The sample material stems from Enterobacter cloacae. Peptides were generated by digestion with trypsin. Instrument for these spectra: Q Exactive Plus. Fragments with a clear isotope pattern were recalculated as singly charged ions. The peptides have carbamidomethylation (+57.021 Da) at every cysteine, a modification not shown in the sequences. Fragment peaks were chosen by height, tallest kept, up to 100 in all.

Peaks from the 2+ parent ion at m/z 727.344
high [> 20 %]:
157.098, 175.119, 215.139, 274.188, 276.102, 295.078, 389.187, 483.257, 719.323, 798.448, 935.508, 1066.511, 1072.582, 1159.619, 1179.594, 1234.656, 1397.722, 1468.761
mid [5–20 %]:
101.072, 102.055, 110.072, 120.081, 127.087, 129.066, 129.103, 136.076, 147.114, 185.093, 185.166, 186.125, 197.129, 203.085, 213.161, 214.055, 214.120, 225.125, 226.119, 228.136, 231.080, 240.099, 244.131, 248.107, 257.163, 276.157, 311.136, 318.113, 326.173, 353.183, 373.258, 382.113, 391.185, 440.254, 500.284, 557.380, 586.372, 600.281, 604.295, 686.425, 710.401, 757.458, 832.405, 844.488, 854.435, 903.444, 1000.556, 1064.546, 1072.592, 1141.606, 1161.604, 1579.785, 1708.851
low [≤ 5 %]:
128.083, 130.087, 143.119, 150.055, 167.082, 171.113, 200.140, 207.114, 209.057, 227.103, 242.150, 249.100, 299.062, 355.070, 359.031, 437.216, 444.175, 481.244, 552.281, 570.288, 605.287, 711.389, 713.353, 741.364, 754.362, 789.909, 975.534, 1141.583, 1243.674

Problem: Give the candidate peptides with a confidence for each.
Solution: M(ox)M(ox)SPMSAEAIVVR
Probability: 99%

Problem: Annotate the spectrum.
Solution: 102.055: immonium E; 175.119: y1; 231.080: b2-64; 257.163: y2-17; 274.188: y2; 295.078: b2; 318.113: b3-64; 373.258: y3; 382.113: b3; 557.380: y5; 686.425: y6; 757.458: y7; 844.488: y8; 975.534: y9; 1072.582: y10; 1141.606: y11-18; 1159.619: y11